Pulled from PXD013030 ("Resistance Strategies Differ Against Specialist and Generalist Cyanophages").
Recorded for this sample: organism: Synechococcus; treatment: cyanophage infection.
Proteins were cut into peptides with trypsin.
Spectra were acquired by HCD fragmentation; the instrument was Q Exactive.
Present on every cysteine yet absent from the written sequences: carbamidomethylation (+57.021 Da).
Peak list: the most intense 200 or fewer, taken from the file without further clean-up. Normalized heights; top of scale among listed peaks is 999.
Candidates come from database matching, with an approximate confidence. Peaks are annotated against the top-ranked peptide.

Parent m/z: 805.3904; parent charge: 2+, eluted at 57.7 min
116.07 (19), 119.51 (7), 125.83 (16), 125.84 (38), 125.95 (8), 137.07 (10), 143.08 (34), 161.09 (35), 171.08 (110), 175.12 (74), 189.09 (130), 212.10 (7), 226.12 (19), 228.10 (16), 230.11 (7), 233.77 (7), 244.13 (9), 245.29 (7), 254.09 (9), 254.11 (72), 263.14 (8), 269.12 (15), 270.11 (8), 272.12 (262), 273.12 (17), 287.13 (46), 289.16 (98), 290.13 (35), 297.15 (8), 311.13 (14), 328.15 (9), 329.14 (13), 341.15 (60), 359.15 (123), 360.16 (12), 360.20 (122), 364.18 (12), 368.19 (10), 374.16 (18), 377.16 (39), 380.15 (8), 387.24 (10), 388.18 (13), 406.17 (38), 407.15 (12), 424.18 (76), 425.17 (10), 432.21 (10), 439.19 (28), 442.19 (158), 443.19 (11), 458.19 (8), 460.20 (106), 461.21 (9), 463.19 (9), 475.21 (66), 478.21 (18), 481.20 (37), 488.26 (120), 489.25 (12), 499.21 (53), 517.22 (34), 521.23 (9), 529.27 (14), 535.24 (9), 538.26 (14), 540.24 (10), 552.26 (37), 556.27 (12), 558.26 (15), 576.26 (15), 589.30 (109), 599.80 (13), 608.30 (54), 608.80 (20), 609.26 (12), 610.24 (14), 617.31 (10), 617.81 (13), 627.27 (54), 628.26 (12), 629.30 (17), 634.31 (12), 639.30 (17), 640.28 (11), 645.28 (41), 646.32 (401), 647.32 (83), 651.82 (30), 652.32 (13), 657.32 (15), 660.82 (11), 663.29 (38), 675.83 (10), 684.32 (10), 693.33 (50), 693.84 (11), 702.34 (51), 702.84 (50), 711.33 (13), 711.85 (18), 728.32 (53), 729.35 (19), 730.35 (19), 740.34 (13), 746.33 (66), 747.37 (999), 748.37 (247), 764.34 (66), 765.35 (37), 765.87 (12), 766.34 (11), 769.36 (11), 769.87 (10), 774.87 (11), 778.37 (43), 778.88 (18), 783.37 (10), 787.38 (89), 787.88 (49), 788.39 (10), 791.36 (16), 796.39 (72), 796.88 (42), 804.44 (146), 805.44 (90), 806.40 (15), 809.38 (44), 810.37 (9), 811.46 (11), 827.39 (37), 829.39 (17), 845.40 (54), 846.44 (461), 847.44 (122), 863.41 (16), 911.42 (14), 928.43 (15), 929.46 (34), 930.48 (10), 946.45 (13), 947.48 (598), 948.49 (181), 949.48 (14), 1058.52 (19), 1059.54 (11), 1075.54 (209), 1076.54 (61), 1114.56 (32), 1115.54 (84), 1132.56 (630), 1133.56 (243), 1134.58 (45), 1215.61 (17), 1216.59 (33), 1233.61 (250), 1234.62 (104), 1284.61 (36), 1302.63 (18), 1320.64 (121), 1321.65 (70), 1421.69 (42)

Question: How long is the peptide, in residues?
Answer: Residues: 16.

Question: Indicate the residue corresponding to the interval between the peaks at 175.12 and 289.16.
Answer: The observed gap, 114.04, agrees with the residue mass of asparagine (N), 114.04.

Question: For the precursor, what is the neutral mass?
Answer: Using (m/z − 1.00728) × 2, the mass is 1608.766 Da.

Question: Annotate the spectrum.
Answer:
175.12 → y1 +R
289.16 → y2 +N
360.20 → y3 +A
488.26 → y4 +Q
589.30 → y5 +T
646.32 → y6 +G
747.37 → y7 +T
846.44 → y8 +V
947.48 → y9 +T
1075.54 → y10 +Q
1132.56 → y11 +G
1233.61 → y12 +T
617.31 → y12(2+)
1320.64 → y13 +S
660.82 → y13(2+)
1421.69 → y14 +T
189.09 → b2 +ST
290.13 → b3 +T
377.16 → b4 +S
478.21 → b5 +T
535.24 → b6 +G
663.29 → b7 +Q
764.34 → b8 +T
863.41 → b9 +V
629.30 → y6-NH3
729.35 → y7-H2O
730.35 → y7-NH3
1058.52 → y10-NH3
529.27 → y10-H2O(2+)
1114.56 → y11-H2O
1115.54 → y11-NH3
1215.61 → y12-H2O
1216.59 → y12-NH3
608.30 → y12-H2O(2+)
1302.63 → y13-H2O
651.82 → y13-H2O(2+)
702.34 → y14-H2O(2+)
171.08 → b2-H2O
272.12 → b3-H2O
359.15 → b4-H2O
460.20 → b5-H2O
517.22 → b6-H2O
645.28 → b7-H2O
746.33 → b8-H2O
845.40 → b9-H2O
946.45 → b10-H2O
161.09 → a2
796.39 → parent-H2O(2+)
212.10 → int. QT-H2O
230.11 → int. QT
269.12 → int. TGQ-H2O
287.13 → int. TGQ
374.16 → int. STGQ
388.18 → int. TGQT
273.12 → b3-H2O isotope
360.16 → b4-H2O isotope
461.21 → b5-H2O isotope
608.80 → y12-H2O(2+) isotope
617.81 → y12(2+) isotope
647.32 → y6 isotope
652.32 → y13-H2O(2+) isotope
702.84 → y14-H2O(2+) isotope
748.37 → y7 isotope
765.35 → b8 isotope
796.88 → parent-H2O(2+) isotope
847.44 → y8 isotope
948.49 → y9 isotope
949.48 → y9 2nd isotope
1059.54 → y10-NH3 isotope
1076.54 → y10 isotope
1133.56 → y11 isotope
1234.62 → y12 isotope
1321.65 → y13 isotope

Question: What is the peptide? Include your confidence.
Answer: STTSTGQTVTGTQANR [0.99]

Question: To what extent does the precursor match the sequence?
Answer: By calculation the m/z is 805.3924, which means an error of -2.5 ppm.

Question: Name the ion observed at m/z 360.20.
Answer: The identity of the m/z 360.20 peak is y3: the last 3 residues (ANR), charge 1+.